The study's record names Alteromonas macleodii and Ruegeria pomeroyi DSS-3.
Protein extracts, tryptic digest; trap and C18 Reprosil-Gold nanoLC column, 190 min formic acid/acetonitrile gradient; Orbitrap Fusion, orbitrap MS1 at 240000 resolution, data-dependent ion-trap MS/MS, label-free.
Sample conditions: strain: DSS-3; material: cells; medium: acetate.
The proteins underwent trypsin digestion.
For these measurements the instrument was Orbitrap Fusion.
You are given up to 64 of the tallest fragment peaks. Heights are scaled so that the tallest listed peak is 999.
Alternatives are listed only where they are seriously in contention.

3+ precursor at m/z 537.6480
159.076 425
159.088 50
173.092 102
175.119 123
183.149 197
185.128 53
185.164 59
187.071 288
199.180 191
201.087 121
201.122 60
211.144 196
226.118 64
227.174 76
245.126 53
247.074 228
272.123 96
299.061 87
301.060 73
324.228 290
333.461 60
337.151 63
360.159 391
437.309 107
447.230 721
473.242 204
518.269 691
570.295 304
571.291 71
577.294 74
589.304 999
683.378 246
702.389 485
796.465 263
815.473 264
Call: MDIIPILLLAAGQSR (99%)
Mods: none; Elemental formula: C72H127N19O20S; Calculated mass: 1609.9225 Da; Precursor mass error: -0.2 ppm; Explained intensity: 79%; Protein's organism: Ruegeria pomeroyi; Precursor neutral mass: 1609.922 Da; Stretches of unproven order: M1-D2, G12-S14
Marked peaks: y6 at 589.30, y4 at 447.23, y5 at 518.27, y7 at 702.39, b3 at 360.16, b5 at 570.30, internal IIP at 324.23, y8 at 815.47, b7 at 796.47, b6 at 683.38, b2 at 247.07, b4 at 473.24, internal IP-28 at 183.15, internal IP at 211.14, internal II-28 at 199.18, y1 at 175.12, internal IIPI at 437.31, internal II at 227.17, y6-18 at 571.29, y2-17 at 245.13, internal LA at 185.13